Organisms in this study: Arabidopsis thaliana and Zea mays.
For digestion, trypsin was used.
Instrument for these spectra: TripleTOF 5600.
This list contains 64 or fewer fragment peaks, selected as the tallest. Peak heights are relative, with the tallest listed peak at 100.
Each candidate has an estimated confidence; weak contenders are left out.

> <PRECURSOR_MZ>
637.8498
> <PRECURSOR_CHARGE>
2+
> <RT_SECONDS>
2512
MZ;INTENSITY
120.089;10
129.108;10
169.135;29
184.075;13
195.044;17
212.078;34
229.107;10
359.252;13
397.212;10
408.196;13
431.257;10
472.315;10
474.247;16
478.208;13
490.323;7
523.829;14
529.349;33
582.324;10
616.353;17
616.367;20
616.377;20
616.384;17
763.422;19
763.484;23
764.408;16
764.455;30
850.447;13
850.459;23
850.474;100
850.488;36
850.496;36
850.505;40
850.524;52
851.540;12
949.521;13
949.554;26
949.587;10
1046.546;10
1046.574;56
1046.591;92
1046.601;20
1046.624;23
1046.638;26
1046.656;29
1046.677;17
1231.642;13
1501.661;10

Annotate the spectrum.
{"y3": 359.252, "b4-NH3": 408.196, "y4": 472.315, "y5": 529.349, "y6": 616.377, "y7": 763.422, "y8": 850.474, "y9": 949.554, "y10": 1046.601}

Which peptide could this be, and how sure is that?
NNPVSFSGLLAR
Confidence: 0.99

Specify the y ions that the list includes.
y3, y4, y5, y6, y7, y8, y9 and y10.

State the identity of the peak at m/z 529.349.
The identity of the m/z 529.349 peak is y5: the last 5 residues (GLLAR), charge 1+.

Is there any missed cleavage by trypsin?
No site was missed.

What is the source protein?
ER membrane protein complex subunit 7 (Zm00014a_001835, A0A3L6DDF7, Zea mays), residues 249 to 260; it is shared, with other genes numbering 2.